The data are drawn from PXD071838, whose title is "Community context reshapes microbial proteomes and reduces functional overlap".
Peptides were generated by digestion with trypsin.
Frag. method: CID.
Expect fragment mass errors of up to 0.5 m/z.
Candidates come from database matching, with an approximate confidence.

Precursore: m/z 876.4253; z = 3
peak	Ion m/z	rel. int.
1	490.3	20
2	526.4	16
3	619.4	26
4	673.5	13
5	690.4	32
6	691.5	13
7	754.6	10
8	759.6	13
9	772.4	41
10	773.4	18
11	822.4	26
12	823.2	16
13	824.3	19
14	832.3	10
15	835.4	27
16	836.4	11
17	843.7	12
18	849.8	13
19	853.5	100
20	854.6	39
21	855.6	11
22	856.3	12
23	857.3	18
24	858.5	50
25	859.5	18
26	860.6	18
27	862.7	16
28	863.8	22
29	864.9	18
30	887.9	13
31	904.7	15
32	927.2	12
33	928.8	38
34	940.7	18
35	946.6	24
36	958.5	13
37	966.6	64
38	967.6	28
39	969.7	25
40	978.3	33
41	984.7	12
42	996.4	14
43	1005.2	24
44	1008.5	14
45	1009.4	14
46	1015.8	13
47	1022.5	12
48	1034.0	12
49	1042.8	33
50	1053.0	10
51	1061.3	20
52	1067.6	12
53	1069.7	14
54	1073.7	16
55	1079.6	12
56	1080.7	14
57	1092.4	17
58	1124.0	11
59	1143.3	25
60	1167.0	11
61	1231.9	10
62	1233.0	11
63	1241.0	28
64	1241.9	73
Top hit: ESDIVEVVSDTTDGTILYAEM[Oxidation]PVK (almost certain, 99%)
Mods: oxidation on M21 | Formula: C113H183N25O44S | Calculated mass: 2626.2571 Da | Intensity explained: 44% | Bonds covered: 12 of 23 | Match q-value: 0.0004 | From protein: Elongation factor P (efp, A0A928BRM3) | Location: 106-129 | Organism: Xylanibacter ruminicola
Annotation: 490.3 y4; 619.4 y5; 690.4 y6; 691.5 y6 13C; 772.4 b7; 773.4 b7 13C; 853.5 y7; 854.6 y7 13C; 887.9 b17^2; 928.8 y17^2; 958.5 b9; 966.6 y8; 967.6 y8 13C; 978.3 y18^2; 1005.2 b19^2; 1042.8 y19^2; 1069.7 b20^2; 1079.6 y9; 1092.4 y20^2; 1143.3 b21^2